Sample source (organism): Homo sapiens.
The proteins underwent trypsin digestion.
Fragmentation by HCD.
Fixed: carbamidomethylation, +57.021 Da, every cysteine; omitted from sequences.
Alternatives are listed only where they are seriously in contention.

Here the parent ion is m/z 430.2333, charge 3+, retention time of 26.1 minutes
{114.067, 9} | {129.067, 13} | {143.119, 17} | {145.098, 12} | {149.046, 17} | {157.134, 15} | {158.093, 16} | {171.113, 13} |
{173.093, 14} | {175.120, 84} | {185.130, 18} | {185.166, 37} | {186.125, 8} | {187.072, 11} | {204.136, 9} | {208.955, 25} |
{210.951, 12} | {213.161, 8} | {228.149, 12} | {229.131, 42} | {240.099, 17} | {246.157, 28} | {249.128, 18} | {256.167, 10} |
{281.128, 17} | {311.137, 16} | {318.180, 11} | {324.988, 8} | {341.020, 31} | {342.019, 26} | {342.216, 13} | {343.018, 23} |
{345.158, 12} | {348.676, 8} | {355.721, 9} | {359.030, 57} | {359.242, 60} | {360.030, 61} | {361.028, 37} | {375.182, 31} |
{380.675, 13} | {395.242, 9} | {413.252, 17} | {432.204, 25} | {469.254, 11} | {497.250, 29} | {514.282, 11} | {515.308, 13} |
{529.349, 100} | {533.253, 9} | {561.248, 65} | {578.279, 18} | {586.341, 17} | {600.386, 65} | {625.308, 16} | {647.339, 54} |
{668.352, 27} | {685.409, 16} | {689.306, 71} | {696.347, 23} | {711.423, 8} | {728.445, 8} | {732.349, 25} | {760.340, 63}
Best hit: RAM(ox)GEQAVALAR [confident]
PTMs: oxidation on M3; Elemental formula: C52H93N19O17S; Theoretical neutral mass: 1287.6718 Da; Matched intensity: 59%; Protein match: Propionyl-CoA carboxylase alpha chain, mitochondrial (PCCA, P05165); Residues: 314-325; Species: Homo sapiens; Neutral mass: 1287.678 Da; Order not shown by the fragments: R1-A2, V8-A9
Identified fragments:
{114.067, 9} ? | {129.067, 13} ? | {143.119, 17} int. AV-CO | {145.098, 12} ? | {149.046, 17} ? | {157.134, 15} int. AL-CO | {158.093, 16} y1-NH3 | {171.113, 13} int. AV |
{173.093, 14} ? | {175.120, 84} y1 | {185.130, 18} int. AL | {185.166, 37} ? | {186.125, 8} ? | {187.072, 11} int. GE | {204.136, 9} ? | {208.955, 25} ? |
{210.951, 12} ? | {213.161, 8} ? | {228.149, 12} b2 | {229.131, 42} y2-NH3 | {240.099, 17} ? | {246.157, 28} y2 | {249.128, 18} ? | {256.167, 10} int. ALA |
{281.128, 17} b5++ | {311.137, 16} ? | {318.180, 11} ? | {324.988, 8} ? | {341.020, 31} ? | {342.019, 26} ? | {342.216, 13} y3-NH3 | {343.018, 23} ? |
{345.158, 12} b6++ | {348.676, 8} ? | {355.721, 9} ? | {359.030, 57} ? | {359.242, 60} y3 | {360.030, 61} ? | {361.028, 37} ? | {375.182, 31} b3 |
{380.675, 13} b7++ | {395.242, 9} ? | {413.252, 17} y4-NH3 | {432.204, 25} b4 | {469.254, 11} ? | {497.250, 29} b5-CH4SO | {514.282, 11} ? | {515.308, 13} ? |
{529.349, 100} y5 | {533.253, 9} a5 | {561.248, 65} b5 | {578.279, 18} ? | {586.341, 17} ? | {600.386, 65} y6 | {625.308, 16} b6-CH4SO | {647.339, 54} ? |
{668.352, 27} ? | {685.409, 16} ? | {689.306, 71} b6 | {696.347, 23} b7-CH4SO | {711.423, 8} y7-NH3 | {728.445, 8} y7 | {732.349, 25} a7 | {760.340, 63} b7